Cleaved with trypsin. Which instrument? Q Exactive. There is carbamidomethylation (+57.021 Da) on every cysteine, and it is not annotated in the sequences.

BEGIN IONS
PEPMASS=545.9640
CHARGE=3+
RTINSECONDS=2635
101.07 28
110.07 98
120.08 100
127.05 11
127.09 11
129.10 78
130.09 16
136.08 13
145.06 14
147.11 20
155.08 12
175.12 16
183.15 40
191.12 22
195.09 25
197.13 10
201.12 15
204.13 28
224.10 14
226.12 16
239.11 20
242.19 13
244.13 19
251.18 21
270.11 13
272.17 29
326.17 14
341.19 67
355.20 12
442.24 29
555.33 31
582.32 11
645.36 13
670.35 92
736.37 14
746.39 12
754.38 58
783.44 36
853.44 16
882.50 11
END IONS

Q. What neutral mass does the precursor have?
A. 1634.870 Da, calculated as (m/z − 1.00728) × 3.

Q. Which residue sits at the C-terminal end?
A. Lysine, i.e. K.

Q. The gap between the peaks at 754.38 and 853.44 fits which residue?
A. The interval measures 99.06 and matches valine (V), residue mass 99.07.

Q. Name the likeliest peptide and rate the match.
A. N(deam)GPIDKQVLDLTHGK - very strong

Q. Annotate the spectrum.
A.
101.07: imm(Q)
110.07: imm(H)
127.09: int(GP-CO)
129.10: y1-H2O
130.09: y1-NH3
145.06: a2
147.11: y1
155.08: int(GP)
195.09: int(HG)
204.13: y2
239.11: int(TH)
244.13: int(DK)
270.11: b3
326.17: int(PID)
341.19: y3
442.24: y4
555.33: y5
582.32: int(PIDKQ)
670.35: y6
736.37: b7-H2O
754.38: b7
783.44: y7
853.44: b8
882.50: y8

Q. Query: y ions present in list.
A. y1, y2, y3, y4, y5, y6, y7 and y8.

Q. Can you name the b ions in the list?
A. b3, b7 and b8.

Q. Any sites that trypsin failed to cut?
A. n = 1; after K6.